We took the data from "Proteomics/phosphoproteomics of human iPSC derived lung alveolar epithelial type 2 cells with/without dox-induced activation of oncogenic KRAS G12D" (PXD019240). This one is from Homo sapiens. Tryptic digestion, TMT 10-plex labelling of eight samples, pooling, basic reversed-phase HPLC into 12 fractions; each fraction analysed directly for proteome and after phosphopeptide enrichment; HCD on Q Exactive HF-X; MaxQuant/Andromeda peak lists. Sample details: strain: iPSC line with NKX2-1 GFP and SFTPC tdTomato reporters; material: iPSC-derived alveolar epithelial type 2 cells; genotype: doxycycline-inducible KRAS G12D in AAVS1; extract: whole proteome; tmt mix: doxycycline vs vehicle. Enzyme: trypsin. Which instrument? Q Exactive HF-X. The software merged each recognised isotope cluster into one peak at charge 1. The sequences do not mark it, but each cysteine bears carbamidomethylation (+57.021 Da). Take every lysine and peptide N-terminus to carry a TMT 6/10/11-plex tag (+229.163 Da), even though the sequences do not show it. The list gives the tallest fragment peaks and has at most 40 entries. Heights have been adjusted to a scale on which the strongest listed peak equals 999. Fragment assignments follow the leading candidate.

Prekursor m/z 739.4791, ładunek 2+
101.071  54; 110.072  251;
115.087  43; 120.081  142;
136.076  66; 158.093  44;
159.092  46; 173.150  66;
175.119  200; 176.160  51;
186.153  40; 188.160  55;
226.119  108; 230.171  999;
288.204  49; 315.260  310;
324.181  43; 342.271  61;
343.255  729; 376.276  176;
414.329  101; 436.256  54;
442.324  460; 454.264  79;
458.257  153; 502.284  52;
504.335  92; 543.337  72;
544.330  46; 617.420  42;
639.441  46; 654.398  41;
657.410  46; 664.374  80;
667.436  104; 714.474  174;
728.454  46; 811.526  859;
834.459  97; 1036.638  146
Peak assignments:
101.071  imm(Q)
226.119  int PQ
230.171  whole tag
315.260  a(1)
343.255  b(1)
376.276  y(1)
414.329  a(2)
436.256  int QPPL
442.324  b(2)
504.335  y(2)
617.420  y(3)
639.441  a(4)
667.436  b(4)
714.474  y(4)
811.526  y(5)
1036.638  y(7)
First choice: IVPQPPLQK
P(correct): 99%
Elemental formula: C64[13C]8H122N14[15N]2O16 | Precursor error: +0.2 ppm | Backbone bonds with an ion: 7 of 8 | Organism: Homo sapiens | Observed mass: 1476.944 Da